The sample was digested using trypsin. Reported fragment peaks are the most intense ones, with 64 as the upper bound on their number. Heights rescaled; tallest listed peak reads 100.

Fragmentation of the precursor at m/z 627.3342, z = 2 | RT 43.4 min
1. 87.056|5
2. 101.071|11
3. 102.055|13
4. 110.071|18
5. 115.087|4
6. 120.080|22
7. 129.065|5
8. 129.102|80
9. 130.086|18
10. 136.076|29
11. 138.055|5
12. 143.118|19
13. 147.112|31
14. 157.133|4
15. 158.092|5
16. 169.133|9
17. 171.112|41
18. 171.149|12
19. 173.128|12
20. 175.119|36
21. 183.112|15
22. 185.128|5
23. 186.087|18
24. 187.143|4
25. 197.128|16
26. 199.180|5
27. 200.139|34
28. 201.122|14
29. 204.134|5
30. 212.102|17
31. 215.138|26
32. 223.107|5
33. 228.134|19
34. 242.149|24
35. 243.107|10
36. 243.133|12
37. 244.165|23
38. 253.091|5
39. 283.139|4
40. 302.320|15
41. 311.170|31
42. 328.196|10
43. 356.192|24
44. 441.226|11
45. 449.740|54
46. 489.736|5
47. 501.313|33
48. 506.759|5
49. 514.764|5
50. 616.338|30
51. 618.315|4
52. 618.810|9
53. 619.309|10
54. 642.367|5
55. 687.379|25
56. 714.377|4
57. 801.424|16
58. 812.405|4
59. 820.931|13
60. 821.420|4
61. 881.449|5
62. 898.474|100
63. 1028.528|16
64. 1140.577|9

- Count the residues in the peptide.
  The peptide is 13 residues long.

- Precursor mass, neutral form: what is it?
  The m/z less the proton mass (1.00728), all multiplied by 2, is 1252.654 Da.

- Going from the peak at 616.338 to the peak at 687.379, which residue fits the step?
  A gap of 71.041 fits alanine (A), residue mass 71.037.

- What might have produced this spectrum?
  IGANPNAN(+0.98)GGVIR
Confidence: 0.99

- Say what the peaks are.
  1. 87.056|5 [immonium N]
2. 101.071|11 [int GA-CO]
3. 102.055|13 [?]
4. 110.071|18 [?]
5. 115.087|4 [?]
6. 120.080|22 [?]
7. 129.065|5 [int GA]
8. 129.102|80 [?]
9. 130.086|18 [?]
10. 136.076|29 [?]
11. 138.055|5 [?]
12. 143.118|19 [a2+]
13. 147.112|31 [?]
14. 157.133|4 [?]
15. 158.092|5 [y1-NH3+]
16. 169.133|9 [?]
17. 171.112|41 [b2+]
18. 171.149|12 [?]
19. 173.128|12 [?]
20. 175.119|36 [y1+]
21. 183.112|15 [?]
22. 185.128|5 [?]
23. 186.087|18 [int AN]
24. 187.143|4 [?]
25. 197.128|16 [?]
26. 199.180|5 [?]
27. 200.139|34 [?]
28. 201.122|14 [?]
29. 204.134|5 [?]
30. 212.102|17 [int NP]
31. 215.138|26 [?]
32. 223.107|5 [?]
33. 228.134|19 [?]
34. 242.149|24 [b3+]
35. 243.107|10 [int GAN]
36. 243.133|12 [?]
37. 244.165|23 [?]
38. 253.091|5 [?]
39. 283.139|4 [int ANP]
40. 302.320|15 [?]
41. 311.170|31 [?]
42. 328.196|10 [a4+]
43. 356.192|24 [b4+]
44. 441.226|11 [y9-NH3++]
45. 449.740|54 [y9++]
46. 489.736|5 [?]
47. 501.313|33 [y5+]
48. 506.759|5 [y10++]
49. 514.764|5 [?]
50. 616.338|30 [y6+]
51. 618.315|4 [?]
52. 618.810|9 [?]
53. 619.309|10 [?]
54. 642.367|5 [?]
55. 687.379|25 [y7+]
56. 714.377|4 [?]
57. 801.424|16 [y8+]
58. 812.405|4 [?]
59. 820.931|13 [?]
60. 821.420|4 [?]
61. 881.449|5 [y9-NH3+]
62. 898.474|100 [y9+]
63. 1028.528|16 [?]
64. 1140.577|9 [y12+]